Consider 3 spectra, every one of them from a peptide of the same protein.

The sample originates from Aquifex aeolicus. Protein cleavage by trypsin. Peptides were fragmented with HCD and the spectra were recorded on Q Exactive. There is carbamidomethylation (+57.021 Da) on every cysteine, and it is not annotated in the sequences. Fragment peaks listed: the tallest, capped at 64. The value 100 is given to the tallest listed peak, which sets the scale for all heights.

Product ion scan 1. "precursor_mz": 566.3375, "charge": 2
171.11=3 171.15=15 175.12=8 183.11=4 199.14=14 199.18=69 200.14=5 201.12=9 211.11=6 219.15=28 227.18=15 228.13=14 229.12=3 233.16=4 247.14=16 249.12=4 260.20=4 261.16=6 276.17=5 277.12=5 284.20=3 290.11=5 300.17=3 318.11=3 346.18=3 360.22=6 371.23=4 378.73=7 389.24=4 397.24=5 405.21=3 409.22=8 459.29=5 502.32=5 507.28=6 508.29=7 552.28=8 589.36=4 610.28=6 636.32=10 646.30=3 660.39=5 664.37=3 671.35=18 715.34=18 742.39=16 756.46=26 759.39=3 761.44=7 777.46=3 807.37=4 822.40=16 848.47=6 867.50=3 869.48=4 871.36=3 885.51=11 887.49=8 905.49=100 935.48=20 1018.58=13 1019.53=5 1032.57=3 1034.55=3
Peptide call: IIGSTASLELK, very high, 99%
Explained peaks:
a2: 199.18
b2: 227.18
y2: 260.20
b3: 284.20
b4: 371.23
y3: 389.24
y4: 502.32
y5: 589.36
y6: 660.39
y7: 761.44
y8: 848.47
y9-H2O: 887.49
y9: 905.49
y10: 1018.58
Probable co-eluting peptide: LNYAYVYAR, charge 2, m/z 566.79; its peaks: y1 175.12, b2 228.13, y3 409.22, y4 508.29, y5 671.35, y6 742.39

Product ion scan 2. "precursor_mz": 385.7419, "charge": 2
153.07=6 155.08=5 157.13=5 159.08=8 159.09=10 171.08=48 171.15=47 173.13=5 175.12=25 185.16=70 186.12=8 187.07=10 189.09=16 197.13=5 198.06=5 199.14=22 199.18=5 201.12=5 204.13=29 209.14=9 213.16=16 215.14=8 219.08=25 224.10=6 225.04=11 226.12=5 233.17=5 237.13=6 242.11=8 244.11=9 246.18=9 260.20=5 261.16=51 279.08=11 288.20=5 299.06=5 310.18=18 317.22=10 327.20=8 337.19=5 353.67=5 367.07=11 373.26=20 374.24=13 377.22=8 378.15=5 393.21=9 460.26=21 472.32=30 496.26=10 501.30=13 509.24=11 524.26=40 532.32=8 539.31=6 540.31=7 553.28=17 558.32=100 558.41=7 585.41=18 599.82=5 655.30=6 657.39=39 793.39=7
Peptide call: IVGPSLGK, very high, 99%
Explained peaks:
a2: 185.16
y2-H2O: 186.12
y2: 204.13
b2: 213.16
int(GPS-H2O): 224.10
int(GPS): 242.11
y3: 317.22
y5: 501.30
y6-H2O: 540.31
y6: 558.32
y7: 657.39

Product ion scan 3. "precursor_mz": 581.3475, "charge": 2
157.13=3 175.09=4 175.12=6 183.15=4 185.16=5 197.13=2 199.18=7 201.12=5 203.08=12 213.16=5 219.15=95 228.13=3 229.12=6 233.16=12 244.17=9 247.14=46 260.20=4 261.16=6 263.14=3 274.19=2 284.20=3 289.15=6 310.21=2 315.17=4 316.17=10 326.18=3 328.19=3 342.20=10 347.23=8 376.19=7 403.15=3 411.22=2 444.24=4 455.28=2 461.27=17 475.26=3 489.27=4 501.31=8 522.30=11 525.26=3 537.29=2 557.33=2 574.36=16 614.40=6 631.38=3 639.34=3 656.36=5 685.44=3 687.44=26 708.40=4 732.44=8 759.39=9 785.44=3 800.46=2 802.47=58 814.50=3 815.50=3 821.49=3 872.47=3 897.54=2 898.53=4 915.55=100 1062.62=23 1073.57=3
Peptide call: VFLDLLNSLK, very high, 99%
Explained peaks:
int(SL): 201.12
a2: 219.15
int(LN): 228.13
int(LD): 229.12
int(FL-CO): 233.16
b2: 247.14
y2: 260.20
int(FL): 261.16
int(LNS): 315.17
int(LDL): 342.20
y3: 347.23
int(FLD): 376.19
y4-NH3: 444.24
int(LDLL): 455.28
y4: 461.27
b4: 475.26
int(FLDL): 489.27
y5-NH3: 557.33
y5: 574.36
y6: 687.44
y7-NH3: 785.44
y7: 802.47
y8-H2O: 897.54
y8-NH3: 898.53
y8: 915.55
y9: 1062.62
Probable co-eluting peptide: VLAIQGTFDDALNIVR, charge 3, m/z 582.32; its peaks: y1 175.12, b2 213.16, y2 274.19, b3 284.20, y4 501.31, y5 614.40, y6 685.44, y7 800.46

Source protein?
Protein translocase subunit SecD (secD, O67102).

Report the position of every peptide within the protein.
IIGSTASLELK (180-190), IVGPSLGK (330-337), VFLDLLNSLK (488-497).

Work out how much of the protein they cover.
Coverage: 29 of 501 residues, 6%.